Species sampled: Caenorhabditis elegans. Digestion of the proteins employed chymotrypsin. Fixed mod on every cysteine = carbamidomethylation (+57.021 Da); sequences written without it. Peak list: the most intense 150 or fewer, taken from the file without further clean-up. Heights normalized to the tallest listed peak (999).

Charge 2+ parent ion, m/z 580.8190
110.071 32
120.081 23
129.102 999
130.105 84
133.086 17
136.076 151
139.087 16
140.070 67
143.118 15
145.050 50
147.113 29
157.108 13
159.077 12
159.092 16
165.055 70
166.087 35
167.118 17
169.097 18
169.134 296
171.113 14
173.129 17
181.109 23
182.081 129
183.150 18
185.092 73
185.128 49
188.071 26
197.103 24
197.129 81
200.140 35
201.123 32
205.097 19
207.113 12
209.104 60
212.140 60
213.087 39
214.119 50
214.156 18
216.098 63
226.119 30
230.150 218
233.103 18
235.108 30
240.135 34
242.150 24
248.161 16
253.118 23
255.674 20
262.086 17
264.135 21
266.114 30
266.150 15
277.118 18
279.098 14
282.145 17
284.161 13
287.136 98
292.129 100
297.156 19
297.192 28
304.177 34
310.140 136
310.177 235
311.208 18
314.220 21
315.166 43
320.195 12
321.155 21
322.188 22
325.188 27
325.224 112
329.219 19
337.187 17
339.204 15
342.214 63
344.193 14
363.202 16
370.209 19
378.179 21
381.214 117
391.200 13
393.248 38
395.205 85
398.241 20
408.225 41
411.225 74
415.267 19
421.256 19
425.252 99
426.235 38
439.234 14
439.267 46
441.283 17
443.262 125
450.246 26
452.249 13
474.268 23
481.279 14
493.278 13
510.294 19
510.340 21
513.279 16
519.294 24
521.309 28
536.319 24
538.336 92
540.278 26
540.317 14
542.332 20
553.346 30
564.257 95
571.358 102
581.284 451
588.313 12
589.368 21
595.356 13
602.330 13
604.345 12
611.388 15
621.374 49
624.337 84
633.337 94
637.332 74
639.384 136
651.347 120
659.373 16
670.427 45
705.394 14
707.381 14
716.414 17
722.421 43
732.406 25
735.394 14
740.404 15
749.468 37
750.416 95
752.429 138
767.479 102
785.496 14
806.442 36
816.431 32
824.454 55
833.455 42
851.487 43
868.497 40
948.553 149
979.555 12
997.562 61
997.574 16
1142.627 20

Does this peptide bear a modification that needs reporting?
Yes, record cyclisation to pyroglutamate on the N-terminus.

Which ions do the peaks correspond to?
- 182.08: y1
- 310.18: y2
- 411.23: y3
- 510.29: y4
- 624.34: y5
- 752.43: y6
- 948.55: y8
- 213.09: b2
- 310.14: b3
- 651.35: b6
- 750.42: b7
- 426.24: b8 2+
- 979.56: b9
- 292.13: b3-H2O
- 391.20: b4-H2O
- 519.29: b5-H2O
- 633.34: b6-H2O
- 732.41: b7-H2O
- 833.46: b8-H2O
- 481.28: b9-H2O 2+
- 185.09: a2
- 282.15: a3
- 722.42: a7
- 297.16: internal NVT-H2O
- 311.21: internal VTK-H2O
- 315.17: internal NVT
- 325.22: internal PVK
- 329.22: internal VTK
- 342.21: internal VKN
- 439.27: internal PVKN
- 441.28: internal VKNV
- 443.26: internal KNVT
- 538.34: internal PVKNV
- 639.38: internal PVKNVT
- 136.08: Imm-Y

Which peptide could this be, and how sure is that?
#1 [Gln->pyro-Glu]-QTPVKNVTKY - 99%

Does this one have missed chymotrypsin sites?
None were missed.

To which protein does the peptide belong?
Large ribosomal subunit protein mL50 (mrpl-50, Q22623), residues 167 to 176.